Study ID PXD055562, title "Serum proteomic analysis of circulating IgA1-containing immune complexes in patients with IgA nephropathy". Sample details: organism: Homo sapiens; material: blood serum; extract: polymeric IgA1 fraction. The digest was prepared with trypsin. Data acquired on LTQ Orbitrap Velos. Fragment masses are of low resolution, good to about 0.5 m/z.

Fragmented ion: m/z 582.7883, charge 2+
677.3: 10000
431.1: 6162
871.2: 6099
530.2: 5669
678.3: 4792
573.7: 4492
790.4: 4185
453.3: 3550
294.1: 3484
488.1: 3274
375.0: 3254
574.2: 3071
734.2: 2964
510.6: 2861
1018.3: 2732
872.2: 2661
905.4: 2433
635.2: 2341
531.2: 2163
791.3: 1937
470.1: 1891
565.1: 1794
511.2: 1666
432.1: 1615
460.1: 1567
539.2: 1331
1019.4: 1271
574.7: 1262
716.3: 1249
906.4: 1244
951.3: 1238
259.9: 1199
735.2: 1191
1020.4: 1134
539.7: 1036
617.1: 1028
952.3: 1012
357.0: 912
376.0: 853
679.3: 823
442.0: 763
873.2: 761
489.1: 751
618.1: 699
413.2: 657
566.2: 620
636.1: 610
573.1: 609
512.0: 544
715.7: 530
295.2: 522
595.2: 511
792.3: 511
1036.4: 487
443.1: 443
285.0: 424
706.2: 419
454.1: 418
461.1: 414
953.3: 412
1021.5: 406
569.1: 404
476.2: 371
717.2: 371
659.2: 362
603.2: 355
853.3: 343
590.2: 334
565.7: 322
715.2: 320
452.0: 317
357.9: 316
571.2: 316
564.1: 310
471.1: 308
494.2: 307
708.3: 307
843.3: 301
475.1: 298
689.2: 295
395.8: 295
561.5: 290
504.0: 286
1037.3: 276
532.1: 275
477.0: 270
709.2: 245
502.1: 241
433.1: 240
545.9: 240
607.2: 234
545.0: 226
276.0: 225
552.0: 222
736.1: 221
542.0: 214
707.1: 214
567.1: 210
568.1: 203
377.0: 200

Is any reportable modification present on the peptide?
No reportable modification.

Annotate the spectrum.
{"y2": 294.1, "y3": 431.1, "y4": 530.2, "y5": 677.3, "y6": 790.4, "y7": 905.4, "y7²⁺": 453.3, "y8": 1020.4, "y8²⁺": 510.6, "y9²⁺": 539.2, "b3": 259.9, "b4": 375.0, "b5": 488.1, "b6": 635.2, "b7": 734.2, "b8": 871.2, "b9": 1018.3, "b4-H2O": 357.0, "b5-H2O": 470.1, "b6-H2O": 617.1, "b7-H2O": 716.3, "b8-H2O": 853.3, "a5": 460.1, "p-H2O²⁺": 573.7, "b4-H2O M+1": 357.9, "b4 M+1": 376.0, "y3 M+1": 432.1, "b5-H2O M+1": 471.1, "b5 M+1": 489.1, "y4 M+1": 531.2, "b6 M+1": 636.1, "y5 M+1": 678.3, "b7-H2O M+1": 717.2, "b7 M+1": 735.2, "y6 M+1": 791.3, "b8 M+1": 872.2, "y7 M+1": 906.4, "b9 M+1": 1019.4, "y8 M+1": 1021.5}

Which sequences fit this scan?
SGDDLFVHFK
Probability correct: 99%

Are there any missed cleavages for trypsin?
Missed sites: 0.

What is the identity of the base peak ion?
For m/z 677.3, the assignment is y5: the last 5 residues (FVHFK), charge 1+.

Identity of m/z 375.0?
m/z 375.0 = b4; the first 4 residues (SGDD), charge 1+.